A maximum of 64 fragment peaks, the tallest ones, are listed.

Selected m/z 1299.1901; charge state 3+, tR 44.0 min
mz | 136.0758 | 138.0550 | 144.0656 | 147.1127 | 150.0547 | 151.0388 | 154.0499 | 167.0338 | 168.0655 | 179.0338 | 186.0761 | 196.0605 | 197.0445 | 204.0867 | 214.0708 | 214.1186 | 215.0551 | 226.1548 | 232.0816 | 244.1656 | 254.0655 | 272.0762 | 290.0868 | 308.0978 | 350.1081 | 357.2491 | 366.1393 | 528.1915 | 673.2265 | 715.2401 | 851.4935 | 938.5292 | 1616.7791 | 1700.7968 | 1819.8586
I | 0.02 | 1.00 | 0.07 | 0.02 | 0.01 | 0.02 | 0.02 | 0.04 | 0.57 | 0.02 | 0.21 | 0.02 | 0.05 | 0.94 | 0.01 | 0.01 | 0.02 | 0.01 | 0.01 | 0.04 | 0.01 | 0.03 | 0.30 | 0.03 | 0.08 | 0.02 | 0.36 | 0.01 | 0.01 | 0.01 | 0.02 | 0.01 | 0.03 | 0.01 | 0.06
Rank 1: N(HexNAc5Hex4NeuGc2)VSSMC(cam)SPNSPVPIK at M+1 [90%]
Calculated mass: 3893.5586 Da
Explained intensity: 89%
Bond coverage: 5 of 14
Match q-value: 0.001
Source protein: Ig mu chain C region (IGHM, A0A3Q2H908)
Position in protein: 336-350
Organism: Equus caballus
Observed mass: 3894.548 Da (M+1 peak)
Matched peaks: 147.1127 = y(1), 357.2491 = y(3), 851.4935 = y(8), 938.5292 = y(9), 214.1186 = b(2), 138.0550 = HexNAc fragment oxonium, 144.0656 = HexNAc fragment oxonium, 168.0655 = HexNAc-2H2O oxonium, 186.0761 = HexNAc-H2O oxonium, 204.0867 = HexNAc oxonium, 290.0868 = NeuGc-H2O oxonium, 308.0978 = NeuGc oxonium, 366.1393 = HexHexNAc oxonium, 528.1915 = Hex2HexNAc oxonium, 1616.7791 = Y0, 1819.8586 = Y1

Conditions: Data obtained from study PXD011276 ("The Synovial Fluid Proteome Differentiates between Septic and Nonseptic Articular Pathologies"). The sample derives from Equus caballus. Conditions of this sample: material: synovial fluid; health: osteoarthritis; extract: ProteoMiner low-abundance protein enrichment, on-bead tryptic digest. The digest was prepared with trypsin. Recorded on Q Exactive.